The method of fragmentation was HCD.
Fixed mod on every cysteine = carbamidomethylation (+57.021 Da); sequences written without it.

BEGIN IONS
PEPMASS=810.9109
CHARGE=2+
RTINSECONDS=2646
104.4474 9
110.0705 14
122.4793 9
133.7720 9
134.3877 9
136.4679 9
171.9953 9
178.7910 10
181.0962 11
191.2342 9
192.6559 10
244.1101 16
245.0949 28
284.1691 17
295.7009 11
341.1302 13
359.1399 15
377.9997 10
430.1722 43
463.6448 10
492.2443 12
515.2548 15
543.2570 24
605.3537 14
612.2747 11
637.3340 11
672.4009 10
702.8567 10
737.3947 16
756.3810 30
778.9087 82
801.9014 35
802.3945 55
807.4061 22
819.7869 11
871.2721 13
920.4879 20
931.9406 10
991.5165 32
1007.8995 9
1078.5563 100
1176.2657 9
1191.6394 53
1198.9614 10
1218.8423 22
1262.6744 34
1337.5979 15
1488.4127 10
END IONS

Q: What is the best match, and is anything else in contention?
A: M[Oxidation]PNALSALSDLHAHK - very strong, 99%

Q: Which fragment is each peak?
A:
m/z 110.07: H immonium
m/z 181.10: b2-CH4SO
m/z 245.09: b2
m/z 284.17: y2
m/z 341.13: b3-H2O
m/z 359.14: b3
m/z 430.17: b4
m/z 543.26: b5
m/z 605.35: y5
m/z 612.27: b6-H2O
m/z 737.39: y14++
m/z 778.91: precursor-CH4SO++
m/z 801.90: precursor-H2O++
m/z 802.39: precursor-NH3++
m/z 807.41: y7
m/z 920.49: y8
m/z 991.52: y9
m/z 1078.56: y10
m/z 1191.64: y11
m/z 1262.67: y12